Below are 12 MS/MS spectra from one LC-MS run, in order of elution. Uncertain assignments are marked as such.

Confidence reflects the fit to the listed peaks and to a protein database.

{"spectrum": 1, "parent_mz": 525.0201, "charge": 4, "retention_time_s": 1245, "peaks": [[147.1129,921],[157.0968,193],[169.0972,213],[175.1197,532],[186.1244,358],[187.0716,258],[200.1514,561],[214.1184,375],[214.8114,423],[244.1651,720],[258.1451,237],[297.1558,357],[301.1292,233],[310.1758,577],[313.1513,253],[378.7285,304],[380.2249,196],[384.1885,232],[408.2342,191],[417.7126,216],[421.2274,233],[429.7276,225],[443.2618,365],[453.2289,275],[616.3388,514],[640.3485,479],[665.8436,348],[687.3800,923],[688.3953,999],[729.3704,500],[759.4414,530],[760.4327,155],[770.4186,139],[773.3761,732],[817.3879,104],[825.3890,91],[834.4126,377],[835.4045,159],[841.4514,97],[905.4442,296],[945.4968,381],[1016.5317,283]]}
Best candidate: AGKPAQSPSQEAGEAGGPTKTK, 90%
Mods: none; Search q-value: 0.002
Annotation: {"y1": 147.11, "b4-NH3²⁺": 169.10, "int PAQ": 297.16, "int QSP": 313.15, "y8²⁺": 380.22, "int PAQS": 384.19, "b7": 640.35, "y7": 688.40, "y15²⁺": 729.37, "y8": 759.44, "y10": 945.50, "y11": 1016.53}

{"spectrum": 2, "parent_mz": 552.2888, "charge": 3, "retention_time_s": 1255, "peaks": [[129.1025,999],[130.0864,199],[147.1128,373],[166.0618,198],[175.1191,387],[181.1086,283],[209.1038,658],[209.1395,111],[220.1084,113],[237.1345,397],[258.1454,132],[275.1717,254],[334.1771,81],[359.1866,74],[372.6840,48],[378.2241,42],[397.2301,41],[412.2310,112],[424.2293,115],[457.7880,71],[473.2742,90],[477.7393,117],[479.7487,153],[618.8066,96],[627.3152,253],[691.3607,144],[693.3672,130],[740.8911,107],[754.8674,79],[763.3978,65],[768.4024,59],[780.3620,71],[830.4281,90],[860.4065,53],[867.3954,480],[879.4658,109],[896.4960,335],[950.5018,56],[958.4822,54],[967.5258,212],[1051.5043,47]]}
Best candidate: SSVKAIDGEEQRAHK, 99%
Mods: none; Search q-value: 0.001
Annotation: {"y1-H2O": 129.10, "y1-NH3": 130.09, "y1": 147.11, "b5": 473.27, "y8²⁺": 477.74, "y11-NH3²⁺": 618.81, "y11²⁺": 627.32, "y12²⁺": 691.36, "y13²⁺": 740.89, "b14²⁺": 754.87, "y6": 768.40, "y9-H2O": 1051.50}
Apparently also in the isolation window: HAGSLLNHQK, 2+, precursor 552.80. Ions: b2 209.10, y2 275.17, y3 412.23, b7 693.37, b8 830.43, y8 896.50, b9 958.48, y9 967.53

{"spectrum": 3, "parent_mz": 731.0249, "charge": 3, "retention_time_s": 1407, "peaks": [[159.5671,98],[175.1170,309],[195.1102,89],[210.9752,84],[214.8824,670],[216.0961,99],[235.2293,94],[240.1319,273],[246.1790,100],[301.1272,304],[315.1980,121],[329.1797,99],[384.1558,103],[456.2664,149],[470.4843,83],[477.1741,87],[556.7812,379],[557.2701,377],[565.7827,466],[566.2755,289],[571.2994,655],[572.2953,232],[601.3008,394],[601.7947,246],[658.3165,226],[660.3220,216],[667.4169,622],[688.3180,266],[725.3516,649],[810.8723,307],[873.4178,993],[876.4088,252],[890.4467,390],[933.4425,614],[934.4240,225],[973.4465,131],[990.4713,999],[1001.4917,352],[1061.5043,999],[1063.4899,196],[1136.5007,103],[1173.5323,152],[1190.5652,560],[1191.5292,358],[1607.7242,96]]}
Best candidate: RLWDSSQKEAGGSGGNNGSRK, 90%
Mods: none; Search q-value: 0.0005
Annotation: {"int SQ": 216.10, "y6-H2O²⁺": 329.18, "b3": 456.27, "b9-H2O²⁺": 556.78, "b9-NH3²⁺": 557.27, "b9²⁺": 565.78, "b4": 571.30, "b10²⁺": 601.30, "b12²⁺": 658.32, "p-NH3³⁺": 725.35, "y17²⁺": 810.87, "b7": 873.42, "y10": 933.44, "y11-NH3": 973.45, "y11": 990.47, "y12": 1061.50, "y13-NH3": 1173.53, "y13": 1190.57}

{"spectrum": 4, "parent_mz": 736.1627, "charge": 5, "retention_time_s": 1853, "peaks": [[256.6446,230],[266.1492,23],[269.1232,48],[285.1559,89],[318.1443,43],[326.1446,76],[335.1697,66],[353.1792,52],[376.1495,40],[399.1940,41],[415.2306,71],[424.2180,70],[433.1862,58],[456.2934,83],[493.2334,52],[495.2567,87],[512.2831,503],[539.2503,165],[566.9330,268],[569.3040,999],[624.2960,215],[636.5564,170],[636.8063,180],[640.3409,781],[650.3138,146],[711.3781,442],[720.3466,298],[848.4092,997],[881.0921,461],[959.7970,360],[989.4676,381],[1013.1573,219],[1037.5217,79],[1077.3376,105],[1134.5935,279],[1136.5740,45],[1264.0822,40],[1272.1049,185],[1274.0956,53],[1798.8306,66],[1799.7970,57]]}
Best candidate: KMEEEQRQRQEEPPPGPQRPDPPASAAAGPGNPK, 60%
Annotation: {"y5²⁺": 256.64, "int PPA": 266.15, "int PGN": 269.12, "y6²⁺": 285.16, "int GPGN": 326.14, "int PPAS": 353.18, "y4": 415.23, "int PPASA": 424.22, "y5-NH3": 495.26, "y5": 512.28, "b13³⁺": 566.93, "y6": 569.30, "y7": 640.34, "y8": 711.38, "b21³⁺": 848.41, "b26³⁺": 989.47, "b27³⁺": 1013.16, "y13": 1134.59, "b21²⁺": 1272.10}

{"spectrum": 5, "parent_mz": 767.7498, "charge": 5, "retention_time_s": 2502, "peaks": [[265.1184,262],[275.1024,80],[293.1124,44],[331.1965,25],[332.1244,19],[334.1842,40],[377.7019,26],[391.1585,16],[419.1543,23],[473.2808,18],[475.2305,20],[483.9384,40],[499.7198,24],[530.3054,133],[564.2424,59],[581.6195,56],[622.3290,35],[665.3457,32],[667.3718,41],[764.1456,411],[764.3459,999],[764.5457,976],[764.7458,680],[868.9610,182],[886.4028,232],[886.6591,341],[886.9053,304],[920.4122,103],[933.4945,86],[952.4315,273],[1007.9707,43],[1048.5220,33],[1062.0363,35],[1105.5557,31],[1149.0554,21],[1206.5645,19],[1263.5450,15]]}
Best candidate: EYGSQEGKHEYDDSSEEQSAEIRGQLQSHGVQAR, 90%
Mods: none; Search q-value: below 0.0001
Annotation: {"a2": 265.12, "b2-H2O": 275.10, "b2": 293.11, "b3-H2O": 332.12, "y6²⁺": 334.18, "y7²⁺": 377.70, "b4-H2O": 419.15, "y4": 473.28, "y13³⁺": 483.94, "b9-H2O²⁺": 499.72, "y5": 530.31, "b10-H2O²⁺": 564.24, "y17³⁺": 622.33, "y18³⁺": 665.35, "y6": 667.37, "p-H2O⁵⁺": 764.15, "p-NH3⁵⁺": 764.35, "p-NH3⁵⁺ M+1": 764.55, "p-NH3⁵⁺ M+2": 764.75, "y16²⁺": 868.96, "y19²⁺": 1062.04, "y20²⁺": 1105.56, "y21²⁺": 1149.06, "y22²⁺": 1206.56}

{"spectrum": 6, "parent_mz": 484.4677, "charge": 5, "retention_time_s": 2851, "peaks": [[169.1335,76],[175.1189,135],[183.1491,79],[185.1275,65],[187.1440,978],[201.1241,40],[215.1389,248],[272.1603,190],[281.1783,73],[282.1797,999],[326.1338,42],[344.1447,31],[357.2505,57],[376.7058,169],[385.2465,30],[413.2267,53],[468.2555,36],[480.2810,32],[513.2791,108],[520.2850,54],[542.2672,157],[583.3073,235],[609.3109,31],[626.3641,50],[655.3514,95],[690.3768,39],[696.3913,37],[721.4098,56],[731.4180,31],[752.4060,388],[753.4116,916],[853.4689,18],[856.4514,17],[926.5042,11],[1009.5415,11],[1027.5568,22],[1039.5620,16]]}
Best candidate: GVAGLRDGKEVTPVSSIPIETHR, 90%
Mods: none; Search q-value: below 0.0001
Annotation: {"y1": 175.12, "y6²⁺": 376.71, "y3": 413.23, "y8-NH3²⁺": 468.26, "y9²⁺": 520.29, "y4": 542.27, "b19³⁺": 626.36, "y5": 655.35, "b14²⁺": 690.38, "y6": 752.41, "y9": 1039.56}

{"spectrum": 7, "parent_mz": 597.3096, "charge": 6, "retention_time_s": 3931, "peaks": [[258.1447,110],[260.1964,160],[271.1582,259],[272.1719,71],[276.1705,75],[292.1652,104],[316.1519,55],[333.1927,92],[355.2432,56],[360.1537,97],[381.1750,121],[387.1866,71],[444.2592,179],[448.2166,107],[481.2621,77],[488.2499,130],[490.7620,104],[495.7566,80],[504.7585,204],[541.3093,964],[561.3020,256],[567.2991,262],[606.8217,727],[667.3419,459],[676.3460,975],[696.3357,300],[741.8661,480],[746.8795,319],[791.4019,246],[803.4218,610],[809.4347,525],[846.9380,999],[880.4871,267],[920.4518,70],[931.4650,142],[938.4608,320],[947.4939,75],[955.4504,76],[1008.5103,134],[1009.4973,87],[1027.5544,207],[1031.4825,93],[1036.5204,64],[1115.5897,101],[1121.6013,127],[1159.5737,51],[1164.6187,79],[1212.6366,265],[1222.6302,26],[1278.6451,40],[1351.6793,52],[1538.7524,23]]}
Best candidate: LEEERHTLITEMVALNPDFKPPADYKPPATR, 90%
Mods: none; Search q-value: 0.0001
Annotation: {"y5²⁺": 271.16, "int FK": 276.17, "int YK": 292.17, "int PDF": 360.15, "int PPAD": 381.18, "y4": 444.26, "b7²⁺": 448.22, "int PDFK": 488.25, "b8-H2O²⁺": 495.76, "b8²⁺": 504.76, "y5": 541.31, "b9²⁺": 561.30, "y15³⁺": 567.30, "y11²⁺": 606.82, "b11-H2O²⁺": 667.34, "b11²⁺": 676.35, "b12²⁺": 741.87, "b13²⁺": 791.40, "y8": 947.49, "b8": 1008.51, "y10": 1115.59, "b9": 1121.60, "y11": 1212.64, "b11": 1351.68}

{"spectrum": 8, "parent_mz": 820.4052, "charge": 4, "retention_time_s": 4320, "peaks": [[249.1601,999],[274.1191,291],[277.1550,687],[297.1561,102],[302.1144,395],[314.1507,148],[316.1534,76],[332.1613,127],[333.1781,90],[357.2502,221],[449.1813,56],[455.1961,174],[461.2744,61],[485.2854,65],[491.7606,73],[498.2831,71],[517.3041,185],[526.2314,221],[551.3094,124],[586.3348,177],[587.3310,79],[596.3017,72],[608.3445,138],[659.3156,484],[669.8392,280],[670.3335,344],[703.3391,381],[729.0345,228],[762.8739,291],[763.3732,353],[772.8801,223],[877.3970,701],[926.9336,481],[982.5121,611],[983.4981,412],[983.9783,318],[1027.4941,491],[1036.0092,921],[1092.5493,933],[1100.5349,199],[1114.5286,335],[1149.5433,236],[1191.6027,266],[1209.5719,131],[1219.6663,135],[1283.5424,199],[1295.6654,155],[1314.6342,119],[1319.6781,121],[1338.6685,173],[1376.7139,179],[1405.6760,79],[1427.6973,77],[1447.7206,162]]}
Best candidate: VIQNHLNYPFSIVSYADHFYHTDWRR, 60%
Annotation: {"int PFS-H2O": 314.15, "int PFS": 332.16, "b8²⁺": 491.76, "y3": 517.30, "y9²⁺": 659.32, "y13²⁺": 877.40, "y14²⁺": 926.93, "b8": 982.51, "y17²⁺": 1100.53, "b11-H2O": 1295.67}

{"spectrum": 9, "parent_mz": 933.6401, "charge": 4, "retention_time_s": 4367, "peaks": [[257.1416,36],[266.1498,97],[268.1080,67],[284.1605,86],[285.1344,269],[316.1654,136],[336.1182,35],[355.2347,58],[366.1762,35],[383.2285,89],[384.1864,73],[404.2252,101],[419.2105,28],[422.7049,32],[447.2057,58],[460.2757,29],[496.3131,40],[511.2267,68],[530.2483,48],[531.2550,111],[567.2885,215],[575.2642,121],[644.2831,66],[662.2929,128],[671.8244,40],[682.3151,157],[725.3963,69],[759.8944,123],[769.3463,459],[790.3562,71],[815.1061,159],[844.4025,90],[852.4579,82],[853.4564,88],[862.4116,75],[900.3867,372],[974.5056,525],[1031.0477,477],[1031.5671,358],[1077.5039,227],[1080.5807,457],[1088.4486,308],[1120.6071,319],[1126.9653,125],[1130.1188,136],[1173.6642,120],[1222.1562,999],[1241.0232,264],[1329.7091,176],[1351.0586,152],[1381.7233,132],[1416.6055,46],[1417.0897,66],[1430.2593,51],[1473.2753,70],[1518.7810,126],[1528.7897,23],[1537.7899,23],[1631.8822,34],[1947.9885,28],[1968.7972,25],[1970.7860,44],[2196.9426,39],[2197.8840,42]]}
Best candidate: FHPEPYGLEDDQRSMGYDDLDYGMMSDYGTAR, 90%
Mods: none; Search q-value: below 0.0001
Annotation: {"a2": 257.14, "b2": 285.13, "int GYD": 336.12, "y4": 404.23, "b4": 511.23, "y5": 567.29, "y6": 682.32, "y7": 769.35, "y8": 900.39, "y10": 1088.45, "b19²⁺": 1126.97, "b21²⁺": 1241.02, "b23²⁺": 1351.06}
Apparently also in the isolation window: SQPAFMQSSLSQPSVVLSGTAIHNFPAVQHQELAK, 4+, precursor 934.48. Ions: b4 384.19, y4 460.28, b5 531.26, b6 662.29, y6 725.40, b7 790.36, y7 853.46, b10 1077.50, y10 1120.61, y12 1381.72, y13 1518.78

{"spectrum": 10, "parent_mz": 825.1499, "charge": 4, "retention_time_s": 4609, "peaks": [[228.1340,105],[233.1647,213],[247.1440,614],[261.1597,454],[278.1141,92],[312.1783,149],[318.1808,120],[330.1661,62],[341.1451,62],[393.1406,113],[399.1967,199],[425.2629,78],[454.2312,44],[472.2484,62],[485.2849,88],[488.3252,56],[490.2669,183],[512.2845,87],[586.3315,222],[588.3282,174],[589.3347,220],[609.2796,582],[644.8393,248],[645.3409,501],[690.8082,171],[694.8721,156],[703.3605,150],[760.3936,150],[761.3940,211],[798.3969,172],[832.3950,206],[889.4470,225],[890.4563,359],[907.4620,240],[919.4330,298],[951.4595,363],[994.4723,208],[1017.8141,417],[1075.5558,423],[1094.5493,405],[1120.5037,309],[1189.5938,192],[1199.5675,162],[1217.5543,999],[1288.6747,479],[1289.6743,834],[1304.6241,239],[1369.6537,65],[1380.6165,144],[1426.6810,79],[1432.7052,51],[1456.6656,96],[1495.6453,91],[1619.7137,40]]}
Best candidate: FVAEGGPELEKVAMEDYKDNPAFTFLHDK, 90%
Mods: none; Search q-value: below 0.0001
Annotation: {"b2": 247.14, "b3": 318.18, "int EGGP": 341.15, "y3": 399.20, "y7²⁺": 454.23, "y4": 512.28, "y6": 760.39, "y13²⁺": 798.40, "y7-H2O": 889.45, "y7": 907.46, "y27³⁺": 1017.81, "y9": 1075.56, "y10": 1189.59, "y20²⁺": 1199.57, "y11": 1304.62, "y12": 1432.71}

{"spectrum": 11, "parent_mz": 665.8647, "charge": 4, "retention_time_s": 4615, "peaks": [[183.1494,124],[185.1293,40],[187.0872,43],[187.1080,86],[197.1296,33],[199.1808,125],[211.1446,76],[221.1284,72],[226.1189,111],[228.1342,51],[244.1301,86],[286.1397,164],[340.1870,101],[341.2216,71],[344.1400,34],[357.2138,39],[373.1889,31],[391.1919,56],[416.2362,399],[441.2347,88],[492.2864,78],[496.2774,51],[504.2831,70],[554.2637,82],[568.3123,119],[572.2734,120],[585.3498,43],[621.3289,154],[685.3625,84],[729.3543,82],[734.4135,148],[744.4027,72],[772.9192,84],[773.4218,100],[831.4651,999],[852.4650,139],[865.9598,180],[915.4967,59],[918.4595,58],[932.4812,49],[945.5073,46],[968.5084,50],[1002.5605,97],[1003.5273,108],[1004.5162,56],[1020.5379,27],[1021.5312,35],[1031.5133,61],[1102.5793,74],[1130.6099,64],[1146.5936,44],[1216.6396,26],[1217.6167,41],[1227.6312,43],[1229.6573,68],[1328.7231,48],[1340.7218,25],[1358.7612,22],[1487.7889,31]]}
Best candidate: DKFLKEQIKLDEGWVPLETMIK, 99%
Mods: none; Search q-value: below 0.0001
Annotation: {"int PL-CO": 183.15, "int VP": 197.13, "int PL": 211.14, "b2-H2O": 226.12, "b2": 244.13, "int PLE": 340.19, "int KLD": 357.21, "b3-H2O": 373.19, "b3": 391.19, "y7²⁺": 416.24, "int PLET": 441.23, "y4": 492.29, "b4": 504.28, "int PLETM": 572.27, "y5": 621.33, "int PLETMI": 685.36, "y6": 734.41, "b12²⁺": 744.40, "b13²⁺": 772.92, "b13²⁺ M+1": 773.42, "y7": 831.47, "b14²⁺": 865.96, "b15²⁺": 915.50, "b8": 1002.56, "b11": 1358.76}

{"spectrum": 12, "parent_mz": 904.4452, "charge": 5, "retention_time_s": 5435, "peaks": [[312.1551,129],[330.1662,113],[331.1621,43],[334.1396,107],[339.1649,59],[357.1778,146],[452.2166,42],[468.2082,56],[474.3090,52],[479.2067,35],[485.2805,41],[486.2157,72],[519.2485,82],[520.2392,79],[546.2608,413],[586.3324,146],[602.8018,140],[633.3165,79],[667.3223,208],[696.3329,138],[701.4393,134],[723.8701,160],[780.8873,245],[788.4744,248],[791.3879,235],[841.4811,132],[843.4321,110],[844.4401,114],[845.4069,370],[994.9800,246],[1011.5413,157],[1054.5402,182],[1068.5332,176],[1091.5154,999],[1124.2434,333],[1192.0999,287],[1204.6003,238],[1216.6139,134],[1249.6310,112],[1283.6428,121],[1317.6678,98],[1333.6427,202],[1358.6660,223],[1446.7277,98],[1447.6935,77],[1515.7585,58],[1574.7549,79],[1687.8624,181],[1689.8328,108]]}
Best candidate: KVFVGGLSPDTSEEQIKEYFGAFGEIENIELPMDTKTNER, 90%
Mods: none; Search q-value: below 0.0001
Annotation: {"int FGE": 334.14, "int IEN-H2O": 339.16, "int IEN": 357.18, "b4": 474.31, "y4": 519.25, "y9²⁺": 546.26, "y10²⁺": 602.80, "y11²⁺": 667.32, "b7": 701.44, "b14²⁺": 723.87, "y13²⁺": 780.89, "b8": 788.47, "b16²⁺": 844.44, "y14²⁺": 845.41, "y17²⁺": 994.98, "b19²⁺": 1054.54, "y18²⁺": 1068.53, "y9": 1091.52, "b22²⁺": 1192.10, "y10": 1204.60, "b13": 1317.67, "y11": 1333.64, "b25²⁺": 1358.67, "b14": 1446.73, "b15": 1574.75, "b16": 1687.86, "y14": 1689.83}

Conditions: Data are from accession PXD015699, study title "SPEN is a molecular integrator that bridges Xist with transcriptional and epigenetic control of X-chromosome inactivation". Taxon: Mus musculus. The enzyme used for digestion was trypsin. These are HCD spectra acquired on Q Exactive HF-X.